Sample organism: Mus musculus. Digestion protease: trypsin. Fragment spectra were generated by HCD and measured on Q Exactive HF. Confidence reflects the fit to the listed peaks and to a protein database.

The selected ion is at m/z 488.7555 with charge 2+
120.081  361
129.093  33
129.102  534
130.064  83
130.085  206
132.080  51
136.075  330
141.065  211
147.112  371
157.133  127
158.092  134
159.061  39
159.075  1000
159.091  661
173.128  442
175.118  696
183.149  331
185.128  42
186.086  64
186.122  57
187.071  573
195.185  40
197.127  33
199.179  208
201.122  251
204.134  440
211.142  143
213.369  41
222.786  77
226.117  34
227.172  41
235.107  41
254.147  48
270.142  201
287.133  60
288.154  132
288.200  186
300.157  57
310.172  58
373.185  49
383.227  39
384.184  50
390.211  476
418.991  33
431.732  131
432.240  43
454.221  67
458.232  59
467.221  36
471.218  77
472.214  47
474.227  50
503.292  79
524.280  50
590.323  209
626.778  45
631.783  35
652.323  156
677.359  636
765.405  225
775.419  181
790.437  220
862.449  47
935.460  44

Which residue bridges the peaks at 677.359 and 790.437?
gap=113.078; residue=leucine or isoleucine (L/I); residue mass=113.084

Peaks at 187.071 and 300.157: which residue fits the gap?
Gap 113.086: leucine or isoleucine (L/I), residue mass 113.084.

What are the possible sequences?
N[Deamidated]ALSSLWGK 95%

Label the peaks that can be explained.
y1-H2O 129.10 | y1-NH3 130.09 | y1 147.11 | AL-CO internal 157.13 | a2 159.08 | Imm-W 159.09 | LS-CO internal 173.13 | AL internal 185.13 | y2-H2O 186.12 | b2 187.07 | LS internal 201.12 | y2 204.13 | LSS-H2O internal 270.14 | LSS internal 288.15 | b3 300.16 | y3-NH3 373.19 | y3 390.21 | b5 474.23 | y4 503.29 | y5 590.32 | y6 677.36 | y7 790.44

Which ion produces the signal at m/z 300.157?
The m/z 300.157 peak is b3, meaning the first 3 residues (NAL), charge 1+.

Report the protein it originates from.
Eukaryotic translation initiation factor 3 subunit E (Eif3e, P60229), residues 164 to 172.

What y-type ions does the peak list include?
y1, y2, y3, y4, y5, y6 and y7.